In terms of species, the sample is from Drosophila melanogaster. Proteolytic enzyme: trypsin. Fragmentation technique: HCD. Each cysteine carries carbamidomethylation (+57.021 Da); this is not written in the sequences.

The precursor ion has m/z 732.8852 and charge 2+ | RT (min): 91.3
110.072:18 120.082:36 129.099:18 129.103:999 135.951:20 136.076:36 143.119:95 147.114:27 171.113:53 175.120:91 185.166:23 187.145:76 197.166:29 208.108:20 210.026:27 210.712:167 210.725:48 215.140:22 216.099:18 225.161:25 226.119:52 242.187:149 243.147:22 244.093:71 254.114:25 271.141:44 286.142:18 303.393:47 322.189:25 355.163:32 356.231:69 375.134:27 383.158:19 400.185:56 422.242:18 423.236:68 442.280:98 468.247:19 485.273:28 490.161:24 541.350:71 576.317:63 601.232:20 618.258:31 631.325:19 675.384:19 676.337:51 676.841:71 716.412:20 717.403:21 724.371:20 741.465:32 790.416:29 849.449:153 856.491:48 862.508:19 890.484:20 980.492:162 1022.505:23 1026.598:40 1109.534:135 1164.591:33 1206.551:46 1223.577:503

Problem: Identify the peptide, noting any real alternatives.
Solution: IKNEMDPTLTFR
Confidence: confident

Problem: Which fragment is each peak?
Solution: imm. F = 120.082, y1 = 175.120, b2-NH3 = 225.161, b2 = 242.187, y2 = 322.189, b3 = 356.231, int(NEM) = 375.134, y3 = 423.236, b4-NH3 = 468.247, b4 = 485.273, int(NEMD) = 490.161, y11++ = 676.337, y11++ M+1 = 676.841, y6-H2O = 716.412, y6-NH3 = 717.403, parent-NH3++ = 724.371, y7 = 849.449, y8 = 980.492, y9 = 1109.534, y10-NH3 = 1206.551, y10 = 1223.577

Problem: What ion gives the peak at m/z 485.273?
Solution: The m/z 485.273 peak is b4, meaning the first 4 residues (IKNE), charge 1+.

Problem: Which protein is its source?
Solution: Succinate dehydrogenase [ubiquinone] iron-sulfur subunit, mitochondrial (SdhB, P21914), residues 86 to 97 (other genes whose proteins hold it: 1).

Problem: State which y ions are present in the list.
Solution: y1, y2, y3, y7, y8, y9, y10 and y11.